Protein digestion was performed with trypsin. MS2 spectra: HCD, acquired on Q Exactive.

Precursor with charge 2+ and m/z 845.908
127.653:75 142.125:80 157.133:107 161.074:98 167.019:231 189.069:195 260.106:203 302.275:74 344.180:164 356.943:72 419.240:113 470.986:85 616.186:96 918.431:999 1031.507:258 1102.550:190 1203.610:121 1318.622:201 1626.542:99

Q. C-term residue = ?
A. R (arginine).

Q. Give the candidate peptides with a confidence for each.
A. GMAIDTALPSGEEFPR (prob. 0.99)

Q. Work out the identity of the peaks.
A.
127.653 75 ?
142.125 80 ?
157.133 107 ?
161.074 98 a2
167.019 231 ?
189.069 195 b2
260.106 203 b3
302.275 74 ?
344.180 164 ?
356.943 72 ?
419.240 113 y3
470.986 85 ?
616.186 96 ?
918.431 999 y8
1031.507 258 y9
1102.550 190 y10
1203.610 121 ?
1318.622 201 y12
1626.542 99 ?

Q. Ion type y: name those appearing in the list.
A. y3, y8, y9, y10 and y12.